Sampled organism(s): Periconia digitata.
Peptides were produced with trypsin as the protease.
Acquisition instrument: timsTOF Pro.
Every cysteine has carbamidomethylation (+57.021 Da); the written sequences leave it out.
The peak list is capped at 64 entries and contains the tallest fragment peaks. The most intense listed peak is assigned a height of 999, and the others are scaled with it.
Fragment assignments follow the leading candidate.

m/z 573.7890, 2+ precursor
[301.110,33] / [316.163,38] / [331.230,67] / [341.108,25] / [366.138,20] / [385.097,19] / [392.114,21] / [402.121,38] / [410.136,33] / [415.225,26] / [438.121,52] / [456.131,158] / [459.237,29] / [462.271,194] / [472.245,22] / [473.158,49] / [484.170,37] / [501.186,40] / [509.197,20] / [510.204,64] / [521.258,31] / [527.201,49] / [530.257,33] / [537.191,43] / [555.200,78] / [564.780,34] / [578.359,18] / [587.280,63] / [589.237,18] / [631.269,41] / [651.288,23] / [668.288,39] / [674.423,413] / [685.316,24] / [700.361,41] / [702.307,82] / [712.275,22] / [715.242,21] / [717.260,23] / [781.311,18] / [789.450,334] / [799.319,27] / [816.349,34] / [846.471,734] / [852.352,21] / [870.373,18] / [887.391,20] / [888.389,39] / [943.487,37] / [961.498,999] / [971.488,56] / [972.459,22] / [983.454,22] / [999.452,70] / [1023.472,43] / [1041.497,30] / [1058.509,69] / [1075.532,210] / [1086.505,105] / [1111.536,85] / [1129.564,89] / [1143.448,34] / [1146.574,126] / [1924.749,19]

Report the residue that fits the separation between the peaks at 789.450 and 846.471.
The separation is 57.021, consistent with glycine (G) at residue mass 57.021.

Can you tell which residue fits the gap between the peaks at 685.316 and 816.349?
It works out to 131.033, which fits methionine (M) (residue mass 131.040).

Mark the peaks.
m/z 331.230: y3
m/z 462.271: y4
m/z 674.423: y6
m/z 789.450: y7
m/z 846.471: y8
m/z 961.498: y9
m/z 1075.532: y10
m/z 301.110: b3
m/z 473.158: b5
m/z 685.316: b7
m/z 816.349: b8
m/z 887.391: b9
m/z 415.225: y8-17^2
m/z 943.487: y9-18
m/z 472.245: y9-18^2
m/z 1058.509: y10-17
m/z 341.108: b4-17
m/z 456.131: b5-17
m/z 555.200: b6-17
m/z 668.288: b7-17
m/z 799.319: b8-17
m/z 870.373: b9-17
m/z 983.454: b10-17
m/z 564.780: precursor-18^2
m/z 1146.574: precursor
m/z 402.121: NDGD internal

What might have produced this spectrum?
ANDGDVLMAIK [high, 99%]

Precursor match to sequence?
Referenced to the computed m/z of 573.7948, the error is -10.1 ppm.

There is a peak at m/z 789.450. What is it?
m/z 789.450 is y7: the last 7 residues (DVLMAIK), charge 1+.

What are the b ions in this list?
b3, b5, b7, b8 and b9.